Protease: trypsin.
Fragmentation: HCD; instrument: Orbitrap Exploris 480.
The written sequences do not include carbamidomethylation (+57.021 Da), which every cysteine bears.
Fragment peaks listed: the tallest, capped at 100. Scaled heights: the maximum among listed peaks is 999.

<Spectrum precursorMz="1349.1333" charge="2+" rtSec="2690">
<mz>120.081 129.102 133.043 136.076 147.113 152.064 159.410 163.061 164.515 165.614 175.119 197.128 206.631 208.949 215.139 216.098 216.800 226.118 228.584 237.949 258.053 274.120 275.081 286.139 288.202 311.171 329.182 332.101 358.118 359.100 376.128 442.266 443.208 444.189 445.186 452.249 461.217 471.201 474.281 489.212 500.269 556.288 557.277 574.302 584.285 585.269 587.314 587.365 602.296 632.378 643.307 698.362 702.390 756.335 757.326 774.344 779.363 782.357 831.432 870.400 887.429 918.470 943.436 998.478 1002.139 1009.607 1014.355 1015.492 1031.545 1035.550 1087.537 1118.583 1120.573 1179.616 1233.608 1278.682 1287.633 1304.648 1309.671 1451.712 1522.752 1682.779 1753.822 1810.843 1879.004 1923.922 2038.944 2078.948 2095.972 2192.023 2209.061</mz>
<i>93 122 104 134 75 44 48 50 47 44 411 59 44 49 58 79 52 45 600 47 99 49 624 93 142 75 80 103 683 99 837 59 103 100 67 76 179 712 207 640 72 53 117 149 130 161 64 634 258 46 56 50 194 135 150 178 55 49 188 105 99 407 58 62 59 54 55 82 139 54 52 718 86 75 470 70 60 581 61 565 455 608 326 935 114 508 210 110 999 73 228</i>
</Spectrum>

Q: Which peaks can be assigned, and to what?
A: 120.08 [Imm-F], 133.04 [a1], 175.12 [y1], 197.13 [internal TL-H2O], 215.14 [internal TL], 216.10 [internal NT], 258.05 [b2-NH3], 275.08 [b2], 286.14 [internal IGD], 288.20 [y2], 311.17 [internal NTL-H2O], 329.18 [internal NTL], 358.12 [b3-H2O], 359.10 [b3-NH3], 376.13 [b3], 442.27 [internal NTLI], 461.22 [a4], 471.20 [b4-H2O], 474.28 [y3], 489.21 [b4], 574.30 [a5], 584.29 [b5-H2O], 585.27 [b5-NH3], 587.37 [y4], 602.30 [b5], 702.39 [y5], 756.34 [b7-H2O], 774.34 [b7], 831.43 [y6], 870.40 [b8-NH3], 887.43 [b8], 918.47 [y7], 1015.49 [b10], 1031.55 [y8], 1118.58 [y9], 1233.61 [y10], 1304.65 [y11], 1451.71 [y12], 1522.75 [y13], 1682.78 [y14], 1753.82 [y15], 1810.84 [y16], 1923.92 [y17], 2038.94 [y18], 2078.95 [y19-NH3], 2095.97 [y19], 2192.02 [y20-NH3], 2209.06 [y20]

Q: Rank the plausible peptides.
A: CNTLIGDLGACAFADSLSEDLWLR - 99%

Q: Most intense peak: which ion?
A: m/z 2095.972 corresponds to y19, i.e. the last 19 residues (GDLGACAFADSLSEDLWLR), charge 1+.